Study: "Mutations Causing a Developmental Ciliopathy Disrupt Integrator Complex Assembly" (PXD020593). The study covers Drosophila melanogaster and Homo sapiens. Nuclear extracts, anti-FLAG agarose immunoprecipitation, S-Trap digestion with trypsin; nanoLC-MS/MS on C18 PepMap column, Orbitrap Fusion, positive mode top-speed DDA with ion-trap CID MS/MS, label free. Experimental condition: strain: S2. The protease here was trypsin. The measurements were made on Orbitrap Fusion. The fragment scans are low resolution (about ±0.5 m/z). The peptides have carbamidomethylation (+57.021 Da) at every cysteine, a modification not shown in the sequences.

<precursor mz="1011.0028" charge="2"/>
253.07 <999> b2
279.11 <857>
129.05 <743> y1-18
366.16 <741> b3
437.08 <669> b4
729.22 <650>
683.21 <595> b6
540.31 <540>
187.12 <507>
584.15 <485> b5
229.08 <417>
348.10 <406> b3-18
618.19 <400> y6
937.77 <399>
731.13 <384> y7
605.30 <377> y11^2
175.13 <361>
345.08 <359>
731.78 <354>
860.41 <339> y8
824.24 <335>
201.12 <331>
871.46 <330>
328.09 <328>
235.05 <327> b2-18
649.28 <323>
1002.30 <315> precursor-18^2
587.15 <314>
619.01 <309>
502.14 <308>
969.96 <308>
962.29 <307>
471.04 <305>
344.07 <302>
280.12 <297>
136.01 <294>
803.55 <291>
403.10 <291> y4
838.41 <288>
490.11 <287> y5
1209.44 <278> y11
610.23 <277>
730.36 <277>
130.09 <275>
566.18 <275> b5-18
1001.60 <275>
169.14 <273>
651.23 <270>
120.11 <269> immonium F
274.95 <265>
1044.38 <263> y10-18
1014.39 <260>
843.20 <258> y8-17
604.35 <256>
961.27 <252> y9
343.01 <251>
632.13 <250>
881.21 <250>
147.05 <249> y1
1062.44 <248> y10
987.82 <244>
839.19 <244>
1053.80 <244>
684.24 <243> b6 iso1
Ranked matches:
#1 HDIAFVEFTTELQSNAAK, near certain, 99%
Mods: none | Molecular formula: C90H137N23O30 | Calculated mass: 2019.9902 Da | Precursor mass error: +0.4 ppm | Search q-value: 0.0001 | Protein: U1 small nuclear ribonucleoprotein A (snf, P43332) | Position in protein: 178-195 | Protein's organism: Drosophila melanogaster | Precursor neutral mass: 2019.991 Da | Order not fixed by the main ion series: H1-D2, N15-A17